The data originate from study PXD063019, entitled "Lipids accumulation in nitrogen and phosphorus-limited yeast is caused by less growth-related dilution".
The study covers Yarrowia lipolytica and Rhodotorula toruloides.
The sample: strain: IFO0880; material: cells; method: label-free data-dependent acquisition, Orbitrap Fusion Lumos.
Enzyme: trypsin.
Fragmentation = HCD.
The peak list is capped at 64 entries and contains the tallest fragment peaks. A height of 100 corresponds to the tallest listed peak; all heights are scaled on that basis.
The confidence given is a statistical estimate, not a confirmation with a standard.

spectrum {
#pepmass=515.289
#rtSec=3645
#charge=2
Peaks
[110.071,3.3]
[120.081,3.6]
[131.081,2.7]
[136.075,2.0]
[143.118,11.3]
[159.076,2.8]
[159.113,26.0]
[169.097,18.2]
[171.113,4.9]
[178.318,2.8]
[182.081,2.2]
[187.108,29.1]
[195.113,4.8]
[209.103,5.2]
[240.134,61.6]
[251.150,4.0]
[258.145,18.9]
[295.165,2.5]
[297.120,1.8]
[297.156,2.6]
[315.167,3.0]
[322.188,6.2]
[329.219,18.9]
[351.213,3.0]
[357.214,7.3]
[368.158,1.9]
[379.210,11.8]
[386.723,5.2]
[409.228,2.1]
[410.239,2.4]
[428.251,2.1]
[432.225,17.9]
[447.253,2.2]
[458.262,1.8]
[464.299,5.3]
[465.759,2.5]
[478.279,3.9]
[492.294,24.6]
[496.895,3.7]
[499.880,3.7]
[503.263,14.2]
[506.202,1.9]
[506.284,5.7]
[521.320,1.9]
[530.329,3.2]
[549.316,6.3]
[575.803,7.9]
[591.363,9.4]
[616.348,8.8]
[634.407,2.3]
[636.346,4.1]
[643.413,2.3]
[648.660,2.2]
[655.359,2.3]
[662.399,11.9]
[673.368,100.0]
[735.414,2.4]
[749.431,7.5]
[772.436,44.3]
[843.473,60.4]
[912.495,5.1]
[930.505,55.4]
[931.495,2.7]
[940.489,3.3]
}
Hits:
#1 VSAVGLAHLY | 99%
Mods: none
Calculated mass: 1028.5655 Da
Matched intensity: 80%
Bonds covered: 9 of 9
Cleavage: one end was not made by the enzyme
Residues whose order the peaks leave open: none
Fragment ions:
y1+	182.081
y2+	295.165
y3+	432.225
y4+	503.263
y5+	616.348
y6+	673.368
y7+	772.436
y7++	386.723
y8+	843.473
y9+	930.505
y9++	465.759
b2+	187.108
b3+	258.145
b4+	357.214
b8+	735.414
y9-H2O+	912.495
b2-H2O+	169.097
b3-H2O+	240.134
a2+	159.113
a4+	329.219
prec-H2O++	506.284
int. SA-CO	131.081
int. AV-CO	143.118
int. SA	159.076
int. AV	171.113
int. AH	209.103
int. HL	251.150
int. SAVG	315.167
int. LAH	322.188
int. GLAH	379.210
H immonium	110.071
Y immonium	136.075